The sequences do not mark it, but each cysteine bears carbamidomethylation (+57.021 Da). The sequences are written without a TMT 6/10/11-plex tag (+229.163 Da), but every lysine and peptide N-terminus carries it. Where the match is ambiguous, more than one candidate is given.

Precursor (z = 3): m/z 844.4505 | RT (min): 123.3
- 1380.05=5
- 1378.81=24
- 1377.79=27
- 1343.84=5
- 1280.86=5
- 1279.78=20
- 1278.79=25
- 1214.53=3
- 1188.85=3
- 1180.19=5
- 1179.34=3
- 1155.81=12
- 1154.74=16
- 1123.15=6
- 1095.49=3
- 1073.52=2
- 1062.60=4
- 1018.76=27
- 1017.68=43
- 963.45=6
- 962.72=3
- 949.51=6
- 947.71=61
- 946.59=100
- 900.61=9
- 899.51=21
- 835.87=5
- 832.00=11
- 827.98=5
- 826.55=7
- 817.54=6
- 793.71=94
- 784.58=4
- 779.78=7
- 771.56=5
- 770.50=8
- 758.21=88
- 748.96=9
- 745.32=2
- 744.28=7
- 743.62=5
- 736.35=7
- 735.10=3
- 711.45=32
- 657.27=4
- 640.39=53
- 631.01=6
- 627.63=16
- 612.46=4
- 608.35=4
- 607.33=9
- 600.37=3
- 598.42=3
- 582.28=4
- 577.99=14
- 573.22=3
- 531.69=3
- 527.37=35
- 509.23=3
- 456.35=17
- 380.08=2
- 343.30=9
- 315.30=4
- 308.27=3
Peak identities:
* 607.33 = y5+
* 736.35 = y6+
* 946.59 = y8+
* 1017.68 = y9+
* 1154.74 = y10+
* 577.99 = y10++
* 627.63 = y11++
* 343.30 = b1+
* 600.37 = b3+
* 770.50 = b5+
* 899.51 = b6+
* 1062.60 = b7+
* 1278.79 = b9+
* 1377.79 = b10+
* 758.21 = b11++
* 793.71 = b12++
* 1179.34 = b19++
* 748.96 = b11-H2O++
* 784.58 = b12-H2O++
* 315.30 = a1+
* 608.35 = y5+ M+1
* 771.56 = b5+ M+1
* 900.61 = b6+ M+1
* 947.71 = y8+ M+1
* 1018.76 = y9+ M+1
* 1155.81 = y10+ M+1
* 1279.78 = b9+ M+1
* 1378.81 = b10+ M+1
Hits:
1. LEQGLEYTDVHAPLEGYVIR | very strong
Modifications: only the fixed ones | Chemical formula: C112[13C]4H180N27[15N]O35 | Intensity explained: 70% | Bonds covered: 12 of 19 | Source protein: RNA ligase domain-containing protein (PAPYR_4032, A0ABQ8UL70)

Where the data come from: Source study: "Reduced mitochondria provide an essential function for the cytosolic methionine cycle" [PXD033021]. Sample origin: Paratrimastix pyriformis. Conditions of this sample: material: cells; tmt channels: differential centrifugation subcellular fractions (LOPIT). Protein cleavage by trypsin. Note that the data were acquired on Orbitrap Fusion with CID fragmentation. Fragments were measured at unit resolution, so match them within 0.5 m/z.